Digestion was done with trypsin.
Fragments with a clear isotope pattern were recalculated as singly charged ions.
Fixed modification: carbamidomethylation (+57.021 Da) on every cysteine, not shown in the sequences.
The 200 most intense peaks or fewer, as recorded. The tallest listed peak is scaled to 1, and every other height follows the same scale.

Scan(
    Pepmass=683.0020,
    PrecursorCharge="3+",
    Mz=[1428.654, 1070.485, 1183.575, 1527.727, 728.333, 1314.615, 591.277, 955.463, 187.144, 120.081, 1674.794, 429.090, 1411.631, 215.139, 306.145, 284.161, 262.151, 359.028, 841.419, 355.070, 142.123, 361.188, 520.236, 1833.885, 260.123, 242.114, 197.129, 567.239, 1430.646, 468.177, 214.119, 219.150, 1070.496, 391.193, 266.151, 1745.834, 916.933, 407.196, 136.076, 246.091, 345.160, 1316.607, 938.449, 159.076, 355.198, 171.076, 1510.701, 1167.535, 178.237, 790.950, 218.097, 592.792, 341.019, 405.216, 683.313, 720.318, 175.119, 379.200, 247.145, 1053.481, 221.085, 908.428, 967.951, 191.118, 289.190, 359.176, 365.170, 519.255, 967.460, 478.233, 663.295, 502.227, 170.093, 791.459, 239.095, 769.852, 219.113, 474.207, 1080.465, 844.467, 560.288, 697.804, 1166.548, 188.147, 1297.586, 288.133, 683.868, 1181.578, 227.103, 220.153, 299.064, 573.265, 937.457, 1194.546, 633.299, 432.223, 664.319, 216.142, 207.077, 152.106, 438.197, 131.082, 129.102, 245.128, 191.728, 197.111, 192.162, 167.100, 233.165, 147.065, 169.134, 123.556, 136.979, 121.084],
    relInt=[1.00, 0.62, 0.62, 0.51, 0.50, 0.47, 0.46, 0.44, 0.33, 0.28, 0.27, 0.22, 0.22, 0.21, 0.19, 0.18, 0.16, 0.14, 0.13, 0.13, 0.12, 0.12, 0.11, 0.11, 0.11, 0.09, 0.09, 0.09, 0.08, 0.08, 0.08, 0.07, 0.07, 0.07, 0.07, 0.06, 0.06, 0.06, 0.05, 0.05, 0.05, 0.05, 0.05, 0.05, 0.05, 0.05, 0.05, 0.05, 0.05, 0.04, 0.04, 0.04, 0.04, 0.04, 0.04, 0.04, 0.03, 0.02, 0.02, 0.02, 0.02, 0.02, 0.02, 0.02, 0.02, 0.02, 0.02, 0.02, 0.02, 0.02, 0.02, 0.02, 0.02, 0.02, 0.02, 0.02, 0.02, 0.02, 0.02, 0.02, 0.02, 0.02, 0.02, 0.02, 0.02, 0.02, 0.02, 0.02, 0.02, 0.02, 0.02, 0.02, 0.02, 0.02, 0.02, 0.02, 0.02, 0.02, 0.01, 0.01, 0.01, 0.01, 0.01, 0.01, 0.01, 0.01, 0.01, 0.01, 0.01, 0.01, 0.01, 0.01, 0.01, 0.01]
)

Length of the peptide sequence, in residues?
18 residues in total.

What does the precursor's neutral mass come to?
By the relation M = (m/z − 1.00728) × 3, M is 2045.984 Da.

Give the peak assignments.
y12	1428.65
y9	1070.49
y10	1183.58
y13	1527.73
y6	728.33
y11	1314.62
y5	591.28
y8	955.46
a2	187.14
imm(F)	120.08
y14	1674.79
y12-NH3	1411.63
b2	215.14
internal-SAF	306.15
b3-H2O	284.16
y2	262.15
y7	841.42
internal-FVN	361.19
y4	520.24
internal-TSA	260.12
internal-TSA-H2O	242.11
b2-H2O	197.13
internal-VN	214.12
internal-FV-CO	219.15
y3	391.19
y15	1745.83
y16 2+	916.93
internal-TSAF	407.20
internal-NM	246.09
internal-VNM	345.16
internal-SA	159.08
b4-H2O	355.20
y13-NH3	1510.70
internal-NM-CO	218.10
internal-SAFV	405.22
y1	175.12
internal-FV	247.15
y16-NH3 2+	908.43
internal-AF-CO	191.12
internal-NML	359.18
y17 2+	967.46
y8 2+	478.23
y4-H2O	502.23
internal-AF	219.11
y10-NH3	1166.55
a2 isotope	188.15
y11-NH3	1297.59
internal-SAF-H2O	288.13
internal-FV-CO isotope	220.15
y5-H2O	573.27
y8-H2O	937.46
internal-AFVN	432.22
b2 isotope	216.14
internal-SA-CO	131.08
y2-NH3	245.13
imm(F) isotope	121.08

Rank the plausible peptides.
- ITSAFVNMLDNLHAEESR (0.99)

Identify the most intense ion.
That peak, m/z 1428.654, is y12: the last 12 residues (NMLDNLHAEESR), charge 1+.

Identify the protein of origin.
ATPase family protein 2 homolog (LOC113497517, A0A7E5VX36, Trichoplusia ni), residues 344 to 361.